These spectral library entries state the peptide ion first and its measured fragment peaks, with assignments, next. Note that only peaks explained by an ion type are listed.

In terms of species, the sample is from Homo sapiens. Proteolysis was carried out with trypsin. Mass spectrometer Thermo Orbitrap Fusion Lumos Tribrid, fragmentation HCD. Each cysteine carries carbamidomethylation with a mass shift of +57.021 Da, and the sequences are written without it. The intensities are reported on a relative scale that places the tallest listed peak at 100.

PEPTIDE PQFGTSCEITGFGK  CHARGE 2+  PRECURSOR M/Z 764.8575
[120.081,31] "F immonium"
[129.102,30] "y1-H2O"
[130.086,26] "y1-NH3"
[147.112,32] "y1"
[186.123,11] "y2-H2O"
[198.124,30] "a2"
[204.134,28] "y2"
[226.118,100] "b2"
[351.203,15] "y3"
[408.224,36] "y4"
[509.272,57] "y5"
Confidence in the match: 99%

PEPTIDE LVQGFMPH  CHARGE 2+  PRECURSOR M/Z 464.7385
[84.044,20] "Q-NH3 immonium"
[86.096,88] "L/I immonium"
[101.071,18] "Q immonium"
[104.053,7] "M immonium"
[110.071,26] "H immonium"
[120.081,23] "F immonium"
[138.066,1] "y1-H2O"
[156.076,62] "y1"
[177.102,3] "int. GF-CO"
[185.164,76] "a2"
[186.087,5] "int. QG"
[201.105,1] "int. MP-CO"
[205.097,2] "int. GF"
[213.159,9] "b2"
[228.134,3] "int. VQ"
[229.099,1] "int. MP"
[235.118,59] "y2-H2O"
[253.129,100] "y2"
[285.156,1] "int. VQG"
[333.155,15] "int. QGF"
[366.161,2] "y3-H2O"
[384.169,8] "y3"
[531.235,1] "y4"
[588.258,5] "y5"
[699.292,7] "y6-NH3"
Confidence in the match: 99%

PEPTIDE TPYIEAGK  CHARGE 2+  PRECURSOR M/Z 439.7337
[74.060,52] "a1"
[84.044,49] "E-H2O immonium"
[84.081,93] "K-NH3 immonium"
[86.096,96] "L/I immonium"
[102.055,42] "E immonium"
[129.102,89] "y1-H2O"
[130.086,53] "y1-NH3"
[136.075,67] "Y immonium"
[147.112,100] "y1"
[171.112,42] "a2"
[181.097,9] "b2-H2O"
[187.108,15] "y2-NH3"
[199.107,17] "b2"
[204.134,44] "y2"
[275.171,61] "y3"
[386.205,28] "y4-H2O"
[389.210,23] "y7++"
[404.214,30] "y4"
[406.197,32] "int. YIE"
[517.298,39] "y5"
[680.361,36] "y6"
Confidence in the match: 99%